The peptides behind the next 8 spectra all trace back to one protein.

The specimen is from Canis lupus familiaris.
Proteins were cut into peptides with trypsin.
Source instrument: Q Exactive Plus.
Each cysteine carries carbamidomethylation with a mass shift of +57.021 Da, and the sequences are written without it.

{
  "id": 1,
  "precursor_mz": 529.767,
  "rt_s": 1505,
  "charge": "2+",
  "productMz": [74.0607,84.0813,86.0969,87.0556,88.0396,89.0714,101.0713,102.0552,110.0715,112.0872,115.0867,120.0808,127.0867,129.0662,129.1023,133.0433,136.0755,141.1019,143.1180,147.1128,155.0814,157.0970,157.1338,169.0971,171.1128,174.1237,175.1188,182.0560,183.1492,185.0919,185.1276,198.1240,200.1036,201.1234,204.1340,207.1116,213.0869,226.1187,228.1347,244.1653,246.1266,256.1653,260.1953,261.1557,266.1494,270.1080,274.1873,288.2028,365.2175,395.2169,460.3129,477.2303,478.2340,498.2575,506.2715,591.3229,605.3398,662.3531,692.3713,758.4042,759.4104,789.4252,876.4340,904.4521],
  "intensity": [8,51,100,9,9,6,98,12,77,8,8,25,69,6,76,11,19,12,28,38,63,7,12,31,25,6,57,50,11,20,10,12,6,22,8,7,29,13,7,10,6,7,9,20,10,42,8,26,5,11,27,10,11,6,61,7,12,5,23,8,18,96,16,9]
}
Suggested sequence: GPDPSVPAYR
Estimated confidence: high, 99%
Interpreted peaks: 88.0396: imm. D; 112.0872: imm. R-NH3; 127.0867: a2; 136.0755: imm. Y; 155.0814: b2; 175.1188: y1; 270.1080: b3; 395.2169: y7 2+; 506.2715: y4; 605.3398: y5; 692.3713: y6; 789.4252: y7; 904.4521: y8

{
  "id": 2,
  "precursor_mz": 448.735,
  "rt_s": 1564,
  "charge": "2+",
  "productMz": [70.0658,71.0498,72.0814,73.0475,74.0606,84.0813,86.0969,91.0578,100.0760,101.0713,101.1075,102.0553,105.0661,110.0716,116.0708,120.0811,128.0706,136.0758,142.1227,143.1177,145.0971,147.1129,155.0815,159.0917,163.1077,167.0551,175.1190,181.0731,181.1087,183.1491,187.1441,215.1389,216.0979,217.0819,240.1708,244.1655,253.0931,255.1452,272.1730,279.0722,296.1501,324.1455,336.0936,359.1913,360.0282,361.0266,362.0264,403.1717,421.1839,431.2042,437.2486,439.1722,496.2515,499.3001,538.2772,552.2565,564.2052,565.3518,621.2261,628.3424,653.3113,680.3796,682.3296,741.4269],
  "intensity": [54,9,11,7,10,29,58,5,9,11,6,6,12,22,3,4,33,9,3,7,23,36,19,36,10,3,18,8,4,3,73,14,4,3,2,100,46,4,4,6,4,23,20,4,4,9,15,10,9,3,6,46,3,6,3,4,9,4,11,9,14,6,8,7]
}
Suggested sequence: TLWHDPK
Estimated confidence: high, 98%
Interpreted peaks: 70.0658: imm. P; 74.0606: a1; 84.0813: imm. K-NH3; 86.0969: imm. L/I; 101.1075: imm. K; 110.0716: imm. H; 147.1129: y1; 159.0917: imm. W; 187.1441: a2; 215.1389: b2; 244.1655: y2; 253.0931: internal HD; 296.1501: internal WH-CO; 324.1455: internal WH; 359.1913: y3; 439.1722: internal WHD; 496.2515: y4; 538.2772: b4; 552.2565: internal LWHD; 682.3296: y5

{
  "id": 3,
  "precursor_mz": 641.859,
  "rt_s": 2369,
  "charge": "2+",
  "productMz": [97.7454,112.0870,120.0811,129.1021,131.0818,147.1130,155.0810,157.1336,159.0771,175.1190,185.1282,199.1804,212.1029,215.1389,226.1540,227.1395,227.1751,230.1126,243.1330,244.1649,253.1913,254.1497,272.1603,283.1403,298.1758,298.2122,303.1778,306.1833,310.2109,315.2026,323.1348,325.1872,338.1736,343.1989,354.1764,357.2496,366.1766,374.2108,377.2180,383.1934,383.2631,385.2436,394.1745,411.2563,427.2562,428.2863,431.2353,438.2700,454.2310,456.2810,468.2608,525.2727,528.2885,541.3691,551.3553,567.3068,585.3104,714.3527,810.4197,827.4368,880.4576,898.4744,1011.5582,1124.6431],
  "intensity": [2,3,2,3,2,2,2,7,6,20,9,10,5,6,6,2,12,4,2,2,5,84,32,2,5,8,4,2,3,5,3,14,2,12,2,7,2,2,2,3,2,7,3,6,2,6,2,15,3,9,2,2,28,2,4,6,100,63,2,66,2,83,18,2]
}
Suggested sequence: GTLLALEGPGAQR
Estimated confidence: high, 99%
Interpreted peaks: 112.0870: imm. R-NH3; 131.0818: a2; 155.0810: internal GP; 157.1336: internal LA-CO; 159.0771: b2; 175.1190: y1; 185.1282: internal LA; 199.1804: internal LL-CO; 212.1029: internal GPG; 215.1389: internal TL; 227.1751: internal LL; 243.1330: internal LE; 244.1649: a3; 254.1497: b3-H2O; 272.1603: b3; 283.1403: internal GPGA; 298.2122: internal LLA; 303.1778: y2; 354.1764: internal PGAQ; 357.2496: a4; 374.2108: y3; 385.2436: b4; 427.2562: internal LALE; 428.2863: a5; 431.2353: y4; 438.2700: b5-H2O; 456.2810: b5; 528.2885: y5; 551.3553: b6-H2O; 585.3104: y6; 714.3527: y7; 827.4368: y8; 880.4576: y9-H2O; 898.4744: y9; 1011.5582: y10; 1124.6431: y11

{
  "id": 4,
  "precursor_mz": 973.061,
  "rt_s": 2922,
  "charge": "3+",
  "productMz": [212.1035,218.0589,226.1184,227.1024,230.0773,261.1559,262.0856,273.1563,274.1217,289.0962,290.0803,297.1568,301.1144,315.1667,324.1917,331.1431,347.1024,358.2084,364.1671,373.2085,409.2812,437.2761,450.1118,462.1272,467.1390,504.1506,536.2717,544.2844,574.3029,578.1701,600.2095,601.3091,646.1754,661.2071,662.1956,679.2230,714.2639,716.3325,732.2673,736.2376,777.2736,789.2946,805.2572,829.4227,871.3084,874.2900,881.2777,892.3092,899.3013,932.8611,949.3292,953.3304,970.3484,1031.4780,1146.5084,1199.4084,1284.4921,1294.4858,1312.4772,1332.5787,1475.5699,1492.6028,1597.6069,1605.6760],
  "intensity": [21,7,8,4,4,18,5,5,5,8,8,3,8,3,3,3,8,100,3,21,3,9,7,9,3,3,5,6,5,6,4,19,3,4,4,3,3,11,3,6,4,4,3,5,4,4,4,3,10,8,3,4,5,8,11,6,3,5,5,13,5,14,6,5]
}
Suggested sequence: CECQTGYAGDGLICGEDSDLDGWPNK
Estimated confidence: high, 99%
Interpreted peaks: 212.1035: internal PN; 218.0589: internal CG; 230.0773: internal GDG; 261.1559: y2; 262.0856: a2; 274.1217: internal IC; 289.0962: internal CQ; 290.0803: b2; 301.1144: internal AGDG; 331.1431: internal ICG; 347.1024: internal CGE; 358.2084: y3; 450.1118: b3; 462.1272: internal CGED; 544.2844: y4; 578.1701: b4; 601.3091: y5; 661.2071: b5-H2O; 662.1956: b5-NH3; 679.2230: b5; 716.3325: y6; 736.2376: b6; 829.4227: y7; 871.3084: a7; 899.3013: b7; 970.3484: b8; 1031.4780: y9; 1146.5084: y10; 1199.4084: b11; 1294.4858: b12-H2O; 1332.5787: y12; 1475.5699: y13-NH3; 1492.6028: y13; 1605.6760: y14

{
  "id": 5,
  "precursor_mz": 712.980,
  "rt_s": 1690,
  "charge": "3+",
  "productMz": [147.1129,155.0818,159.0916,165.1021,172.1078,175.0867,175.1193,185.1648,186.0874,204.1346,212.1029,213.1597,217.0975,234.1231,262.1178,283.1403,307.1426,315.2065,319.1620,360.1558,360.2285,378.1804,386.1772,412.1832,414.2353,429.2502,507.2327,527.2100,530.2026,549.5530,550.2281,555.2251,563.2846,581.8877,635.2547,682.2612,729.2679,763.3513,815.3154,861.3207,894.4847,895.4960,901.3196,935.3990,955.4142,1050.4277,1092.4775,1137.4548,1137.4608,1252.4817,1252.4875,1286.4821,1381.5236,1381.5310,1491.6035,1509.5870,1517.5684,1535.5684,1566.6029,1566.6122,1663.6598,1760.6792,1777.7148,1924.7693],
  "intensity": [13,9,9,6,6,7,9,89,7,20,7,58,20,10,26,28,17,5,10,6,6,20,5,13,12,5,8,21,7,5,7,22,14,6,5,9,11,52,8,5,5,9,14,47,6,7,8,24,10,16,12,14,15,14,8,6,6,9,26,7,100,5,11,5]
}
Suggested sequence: LVFNPGQEDSDGDGRGDACK
Estimated confidence: high, 99%
Interpreted peaks: 147.1129: y1; 155.0818: internal PG; 185.1648: a2; 186.0874: internal GQ; 212.1029: internal NP; 213.1597: b2; 234.1231: internal FN-CO; 262.1178: internal FN; 283.1403: internal PGQ; 307.1426: y2; 360.2285: b3; 378.1804: y3; 386.1772: internal GDGR; 412.1832: internal PGQE; 527.2100: internal PGQED; 550.2281: y5; 682.2612: y13-H2O 2+; 763.3513: y7; 935.3990: y9; 1050.4277: y10; 1137.4608: y11; 1252.4875: y12; 1381.5310: y13; 1509.5870: y14; 1566.6122: y15; 1663.6598: y16; 1760.6792: y17-NH3; 1777.7148: y17; 1924.7693: y18

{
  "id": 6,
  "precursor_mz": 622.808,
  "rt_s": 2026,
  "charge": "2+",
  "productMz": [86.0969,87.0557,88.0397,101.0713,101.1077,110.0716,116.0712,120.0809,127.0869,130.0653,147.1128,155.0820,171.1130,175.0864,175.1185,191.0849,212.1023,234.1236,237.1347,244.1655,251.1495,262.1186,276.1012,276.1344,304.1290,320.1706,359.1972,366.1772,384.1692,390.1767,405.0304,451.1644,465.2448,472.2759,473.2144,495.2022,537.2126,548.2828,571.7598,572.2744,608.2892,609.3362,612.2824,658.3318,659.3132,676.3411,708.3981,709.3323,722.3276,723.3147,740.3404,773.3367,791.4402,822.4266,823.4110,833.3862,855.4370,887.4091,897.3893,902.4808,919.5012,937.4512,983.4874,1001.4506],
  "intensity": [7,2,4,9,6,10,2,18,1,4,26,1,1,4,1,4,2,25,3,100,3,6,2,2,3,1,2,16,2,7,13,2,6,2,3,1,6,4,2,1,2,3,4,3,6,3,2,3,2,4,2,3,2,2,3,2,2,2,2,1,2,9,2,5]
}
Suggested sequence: NFQM[Oxidation]VHLDPK
Estimated confidence: high, 99%
Interpreted peaks: 86.0969: imm. L/I; 87.0557: a1; 88.0397: imm. D; 101.0713: imm. Q; 101.1077: imm. K; 110.0716: imm. H; 120.0809: imm. F; 147.1128: y1; 234.1236: a2; 237.1347: internal VH; 244.1655: y2; 251.1495: internal HL; 262.1186: b2; 276.1012: internal QM[Oxidation]; 276.1344: internal FQ; 366.1772: internal HLD; 384.1692: internal M[Oxidation]VH; 390.1767: b3; 465.2448: internal VHLD; 472.2759: y4; 473.2144: b4-CH4SO; 537.2126: b4; 609.3362: y5; 708.3981: y6; 773.3367: b6; 791.4402: y7-CH4SO; 822.4266: b7-CH4SO; 855.4370: y7; 919.5012: y8-CH4SO; 937.4512: b8-CH4SO; 1001.4506: b8

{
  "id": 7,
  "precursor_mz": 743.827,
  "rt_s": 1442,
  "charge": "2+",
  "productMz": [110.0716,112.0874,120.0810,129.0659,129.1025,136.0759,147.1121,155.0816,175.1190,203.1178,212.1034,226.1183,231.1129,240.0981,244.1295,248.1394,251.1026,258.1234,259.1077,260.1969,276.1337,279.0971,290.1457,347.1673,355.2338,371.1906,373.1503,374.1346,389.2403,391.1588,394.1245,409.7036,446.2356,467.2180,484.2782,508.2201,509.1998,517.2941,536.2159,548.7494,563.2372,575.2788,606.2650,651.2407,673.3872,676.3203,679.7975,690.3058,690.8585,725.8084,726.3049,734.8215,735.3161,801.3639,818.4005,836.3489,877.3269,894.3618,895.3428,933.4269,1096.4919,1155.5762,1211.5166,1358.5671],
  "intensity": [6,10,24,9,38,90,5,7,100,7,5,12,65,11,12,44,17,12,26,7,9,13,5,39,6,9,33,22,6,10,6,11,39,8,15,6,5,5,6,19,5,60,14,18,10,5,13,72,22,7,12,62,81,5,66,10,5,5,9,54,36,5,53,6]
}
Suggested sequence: QFDYDKDEVGDR
Estimated confidence: high, 99%
Interpreted peaks: 112.0874: imm. R-NH3; 120.0810: imm. F; 136.0759: imm. Y; 175.1190: y1; 244.1295: internal DK; 248.1394: a2; 251.1026: internal DY-CO; 258.1234: b2-H2O; 259.1077: b2-NH3; 276.1337: b2; 279.0971: internal DY; 290.1457: y2; 347.1673: y3; 373.1503: b3-H2O; 374.1346: b3-NH3; 391.1588: b3; 394.1245: internal DYD; 409.7036: y7 2+; 446.2356: y4; 467.2180: y8 2+; 536.2159: b4-H2O; 548.7494: y9 2+; 575.2788: y5; 606.2650: y10 2+; 651.2407: b5-H2O; 679.7975: y11 2+; 690.3058: y6; 734.8215: precursor-H2O 2+; 735.3161: precursor-NH3 2+; 818.4005: y7; 894.3618: b7-H2O; 895.3428: b7-NH3; 933.4269: y8; 1096.4919: y9; 1211.5166: y10

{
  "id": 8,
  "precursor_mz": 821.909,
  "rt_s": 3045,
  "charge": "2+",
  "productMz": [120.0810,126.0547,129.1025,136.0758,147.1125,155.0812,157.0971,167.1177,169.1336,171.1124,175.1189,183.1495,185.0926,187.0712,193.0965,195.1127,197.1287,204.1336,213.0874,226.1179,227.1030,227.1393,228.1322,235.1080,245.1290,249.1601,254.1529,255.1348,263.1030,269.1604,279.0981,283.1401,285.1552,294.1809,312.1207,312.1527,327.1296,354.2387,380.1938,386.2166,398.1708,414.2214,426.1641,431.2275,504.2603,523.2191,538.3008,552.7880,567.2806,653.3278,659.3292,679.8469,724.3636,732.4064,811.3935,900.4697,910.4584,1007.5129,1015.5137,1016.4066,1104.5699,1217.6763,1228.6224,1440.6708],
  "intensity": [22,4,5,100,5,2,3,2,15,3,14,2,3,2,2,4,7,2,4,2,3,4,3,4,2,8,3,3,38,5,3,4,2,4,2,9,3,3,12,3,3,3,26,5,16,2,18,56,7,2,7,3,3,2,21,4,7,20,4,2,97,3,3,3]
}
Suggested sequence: FDYIPPVSADYLSR
Estimated confidence: high, 99%
Interpreted peaks: 120.0810: imm. F; 136.0758: imm. Y; 167.1177: internal PP-CO; 169.1336: internal PV-CO; 175.1189: y1; 187.0712: internal AD; 195.1127: internal PP; 197.1287: internal PV; 235.1080: a2; 245.1290: y2-NH3; 263.1030: b2; 279.0981: internal DY; 294.1809: internal PPV; 398.1708: a3; 426.1641: b3; 504.2603: y9 2+; 538.3008: y4; 552.7880: y10 2+; 567.2806: internal PPVSAD; 653.3278: y5; 724.3636: y6; 811.3935: y7; 910.4584: y8; 1007.5129: y9; 1104.5699: y10

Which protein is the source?
Thrombospondin-2 (THBS2, A0A8I3NB75).

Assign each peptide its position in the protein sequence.
GPDPSVPAYR (103-112), FDYIPPVSADYLSR (116-129), GTLLALEGPGAQR (154-166), CECQTGYAGDGLICGEDSDLDGWPNK (733-758), QFDYDKDEVGDR (819-830), LVFNPGQEDSDGDGRGDACK (969-988), NFQMVHLDPK (1016-1025), TLWHDPK (1149-1155).

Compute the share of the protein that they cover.
Coverage 9% (112/1227 residues).